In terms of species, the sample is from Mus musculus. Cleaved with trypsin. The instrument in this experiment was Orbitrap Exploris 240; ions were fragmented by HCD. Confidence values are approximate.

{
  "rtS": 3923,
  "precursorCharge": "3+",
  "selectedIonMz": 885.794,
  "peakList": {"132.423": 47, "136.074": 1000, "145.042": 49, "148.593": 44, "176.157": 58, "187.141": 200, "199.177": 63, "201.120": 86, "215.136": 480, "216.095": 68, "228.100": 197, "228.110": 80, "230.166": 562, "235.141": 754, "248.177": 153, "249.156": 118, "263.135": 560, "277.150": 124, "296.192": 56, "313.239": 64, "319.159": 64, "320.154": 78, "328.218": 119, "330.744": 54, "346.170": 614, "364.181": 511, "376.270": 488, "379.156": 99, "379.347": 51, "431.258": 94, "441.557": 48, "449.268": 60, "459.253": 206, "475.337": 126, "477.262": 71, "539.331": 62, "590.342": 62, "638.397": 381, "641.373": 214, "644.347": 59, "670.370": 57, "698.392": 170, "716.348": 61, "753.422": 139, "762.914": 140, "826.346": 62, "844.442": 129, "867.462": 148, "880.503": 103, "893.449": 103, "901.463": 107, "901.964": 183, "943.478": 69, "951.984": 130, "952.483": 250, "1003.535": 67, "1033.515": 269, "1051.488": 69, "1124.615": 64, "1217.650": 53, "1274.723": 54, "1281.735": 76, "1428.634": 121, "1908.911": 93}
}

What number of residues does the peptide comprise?
Its length is 18 residues.

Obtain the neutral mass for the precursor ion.
Mass (neutral) 2654.360 Da, computed as (m/z − 1.00728) × 3.

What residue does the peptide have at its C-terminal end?
It is lysine (K).

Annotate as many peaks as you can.
376.270 [y1] | 475.337 [y2] | 638.397 [y3] | 753.422 [y4] | 867.462 [y5] | 1281.735 [y7] | 641.373 [y7++] | 698.392 [y8++] | 762.914 [y9++] | 844.442 [y10++] | 901.463 [y11++] | 1033.515 [y13++] | 263.135 [b2] | 364.181 [b3] | 477.262 [b4] | 590.342 [b5] | 951.984 [b14++] | 346.170 [b3-H2O] | 459.253 [b4-H2O] | 235.141 [a2] | 449.268 [a4] | 187.141 [internal-TL-CO] | 201.120 [internal-VT] | 215.136 [internal-TL] | 216.095 [internal-TN] | 249.156 [internal-IY-CO] | 277.150 [internal-IY] | 328.218 [internal-TLI] | 379.156 [internal-YTN] | 644.347 [internal-GK[+229.1629]ND] | 136.074 [imm Y] | 230.166 [intact tag] | 901.964 [y11++ isotope] | 952.483 [b14++ isotope]

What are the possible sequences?
YVTLIYTNYENGK[+229.1629]NDYVK[+229.1629]
P(correct): 99%

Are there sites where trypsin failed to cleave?
Missed after K13; count 1.

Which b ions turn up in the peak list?
b2, b3, b4, b5 and b14.

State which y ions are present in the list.
y1, y2, y3, y4, y5, y7, y8, y9, y10, y11 and y13.